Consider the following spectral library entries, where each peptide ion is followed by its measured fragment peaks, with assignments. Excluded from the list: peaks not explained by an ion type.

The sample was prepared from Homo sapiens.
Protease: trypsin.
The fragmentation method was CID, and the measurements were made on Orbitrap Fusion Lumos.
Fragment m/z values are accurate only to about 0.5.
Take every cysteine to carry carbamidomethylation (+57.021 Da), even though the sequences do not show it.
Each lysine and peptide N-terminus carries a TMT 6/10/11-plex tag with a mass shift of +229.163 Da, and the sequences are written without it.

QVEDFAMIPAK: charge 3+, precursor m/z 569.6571
272.75 : 23 = y3++
329.33 : 3 = y4++
376.34 : 5 = y1
424.78 : 3 = b5++
447.38 : 6 = y2
460.36 : 22 = b6++
525.67 : 43 = b7++
544.44 : 100 = y3
545.36 : 8 = y3 M+1
582.50 : 30 = b8++
657.52 : 2 = y4
666.38 : 10 = b10++ or y10-H2O++
848.47 : 1 = b5
919.55 : 21 = b6
920.51 : 2 = b6 M+1
1050.63 : 28 = b7
1051.65 : 4 = b7 M+1
1163.68 : 11 = b8
1164.65 : 2 = b8 M+1
Confidence in the match: almost certain, 99%

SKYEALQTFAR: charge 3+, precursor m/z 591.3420
476.24 : 20 = y4-H2O
483.74 : 100 = b4++
494.33 : 24 = y4
519.38 : 62 = b5++
575.87 : 73 = b6++
585.50 : 90 = parent-H2O+++
622.45 : 19 = y5
639.94 : 72 = b7++
681.60 : 67 = b8-H2O++
690.53 : 65 = b8++
728.37 : 24 = y10++
735.49 : 23 = y6
755.06 : 27 = b9-H2O++
764.03 : 35 = b9++
799.31 : 94 = b10++
806.53 : 57 = y7
935.52 : 12 = y8
1098.69 : 11 = y9
Confidence in the match: almost certain, 99%